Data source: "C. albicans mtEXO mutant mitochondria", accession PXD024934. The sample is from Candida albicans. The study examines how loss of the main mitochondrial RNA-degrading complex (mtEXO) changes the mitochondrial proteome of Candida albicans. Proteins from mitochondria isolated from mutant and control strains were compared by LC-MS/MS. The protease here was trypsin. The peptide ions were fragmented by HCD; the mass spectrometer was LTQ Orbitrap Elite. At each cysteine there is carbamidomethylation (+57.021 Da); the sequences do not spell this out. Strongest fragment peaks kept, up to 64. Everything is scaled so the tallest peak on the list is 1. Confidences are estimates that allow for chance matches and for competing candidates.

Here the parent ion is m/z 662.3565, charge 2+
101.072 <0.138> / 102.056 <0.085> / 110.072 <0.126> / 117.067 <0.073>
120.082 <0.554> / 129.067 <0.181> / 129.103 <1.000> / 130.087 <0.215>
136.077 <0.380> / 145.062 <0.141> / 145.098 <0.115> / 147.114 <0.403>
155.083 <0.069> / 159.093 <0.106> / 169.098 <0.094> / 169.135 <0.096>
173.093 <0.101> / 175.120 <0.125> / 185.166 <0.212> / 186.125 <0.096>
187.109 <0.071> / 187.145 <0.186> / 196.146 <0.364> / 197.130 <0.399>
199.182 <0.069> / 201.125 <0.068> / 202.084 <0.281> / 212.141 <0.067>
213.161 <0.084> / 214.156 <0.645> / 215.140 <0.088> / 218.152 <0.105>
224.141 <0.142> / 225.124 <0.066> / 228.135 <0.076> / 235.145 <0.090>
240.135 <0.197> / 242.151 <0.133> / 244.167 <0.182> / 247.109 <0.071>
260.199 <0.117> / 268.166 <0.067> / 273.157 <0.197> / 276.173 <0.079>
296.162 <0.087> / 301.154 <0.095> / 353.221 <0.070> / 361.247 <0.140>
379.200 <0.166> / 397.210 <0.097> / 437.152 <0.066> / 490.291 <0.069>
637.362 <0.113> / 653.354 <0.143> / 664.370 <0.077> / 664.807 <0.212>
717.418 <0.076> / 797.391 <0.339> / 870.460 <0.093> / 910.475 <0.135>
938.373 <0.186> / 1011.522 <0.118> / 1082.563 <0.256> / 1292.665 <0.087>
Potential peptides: {"QIATICFETLK": "very strong"}
Elemental formula: C59H98N14O18S | Calculated monoisotopic mass: 1322.6904 Da | Error: +6.1 ppm | Bonds covered: 9 of 10 | Neutral mass: 1322.698 Da | Stretches of unproven order: Q1-I2
Annotation: a1 at 101.07 | Imm-E at 102.06 | Imm-F at 120.08 | y1-H2O at 129.10 | y1-NH3 at 130.09 | y1 at 147.11 | a2 at 214.16 | b2-H2O at 224.14 | b2-NH3 at 225.12 | b2 at 242.15 | y2 at 260.20 | b3-NH3 at 296.16 | y3 at 361.25 | b4-NH3 at 397.21 | internal-CFE at 437.15 | y4 at 490.29 | y5 at 637.36 | p-H2O(2+) at 653.35 | y6 at 797.39 | y7 at 910.48 | y8 at 1011.52 | y9 at 1082.56